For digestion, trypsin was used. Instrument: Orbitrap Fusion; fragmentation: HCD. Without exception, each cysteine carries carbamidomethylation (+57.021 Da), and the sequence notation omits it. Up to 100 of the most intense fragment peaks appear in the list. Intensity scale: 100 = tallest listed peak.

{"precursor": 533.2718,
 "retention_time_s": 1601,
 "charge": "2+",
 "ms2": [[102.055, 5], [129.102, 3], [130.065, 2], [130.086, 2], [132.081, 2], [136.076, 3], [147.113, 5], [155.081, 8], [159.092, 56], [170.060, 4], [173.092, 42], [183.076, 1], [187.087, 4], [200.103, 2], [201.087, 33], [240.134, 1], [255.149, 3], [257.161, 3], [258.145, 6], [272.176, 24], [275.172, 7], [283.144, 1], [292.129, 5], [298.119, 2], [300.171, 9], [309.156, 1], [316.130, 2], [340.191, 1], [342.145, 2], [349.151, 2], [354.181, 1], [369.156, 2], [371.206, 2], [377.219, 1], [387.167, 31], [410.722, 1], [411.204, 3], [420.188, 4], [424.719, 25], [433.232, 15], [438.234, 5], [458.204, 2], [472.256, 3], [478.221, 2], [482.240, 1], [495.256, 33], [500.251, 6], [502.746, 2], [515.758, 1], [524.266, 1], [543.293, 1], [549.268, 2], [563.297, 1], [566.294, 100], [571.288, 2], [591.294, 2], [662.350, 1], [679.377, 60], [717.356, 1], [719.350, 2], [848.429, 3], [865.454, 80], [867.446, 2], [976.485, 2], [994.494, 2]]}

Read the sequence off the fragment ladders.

The precursor at m/z 533.2718, charge 2+, has a neutral mass of 1064.529 Da.

Reading the y ions from the C-terminus, with water plus a proton (19.018) as the start:
y1 147.113: +128.095 = K
y2 275.172: +128.059 = Q
y3 438.234: +163.062 = Y
y4 495.256: +57.022 = G
y5 566.294: +71.038 = A
y6 679.377: +113.083 = L/I
y7 865.454: +186.077 = W
y8 994.494: +129.040 = a mass that would fit E
Last y -> MH+ (whole peptide): 71.04 = A

b ladder (N-terminus first), start = proton (1.007):
b2 201.087: +200.080 = possibly A + E (order not shown)
b3 387.167: +186.080 = W
b4 500.251: +113.084 = L/I
b5 571.288: +71.037 = A

Together the steps give A[129.040]WLAGYQK, with each open stretch written as its mass. L is written for L/I.

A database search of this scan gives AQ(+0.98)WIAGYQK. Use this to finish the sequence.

Gap 129.040 -> Q(+0.98) (129.043)
The whole peptide comes to 1064.529 Da, against 1064.529 measured.

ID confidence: firm, 99%
Peaks accounted for: 129.102 (y1-H2O); 130.086 (y1-NH3); 136.076 (immonium Y); 147.113 (y1); 159.092 (immonium W); 173.092 (a2); 183.076 (b2-H2O); 201.087 (b2); 257.161 (y2-H2O); 258.145 (y2-NH3); 272.176 (WI-CO internal); 275.172 (y2); 292.129 (YQ internal); 300.171 (WI internal); 316.130 (Q(+0.98)W internal); 340.191 (y6^2); 349.151 (GYQ internal); 369.156 (b3-H2O); 371.206 (WIA internal); 387.167 (b3); 420.188 (AGYQ internal); 424.719 (y7-NH3^2); 433.232 (y7^2); 438.234 (y3); 472.256 (a4); 482.240 (b4-H2O); 495.256 (y4); 500.251 (b4); 524.266 (parent-H2O^2); 543.293 (a5); 549.268 (y5-NH3); 566.294 (y5); 571.288 (b5); 662.350 (y6-NH3); 679.377 (y6); 848.429 (y7-NH3); 865.454 (y7); 994.494 (y8)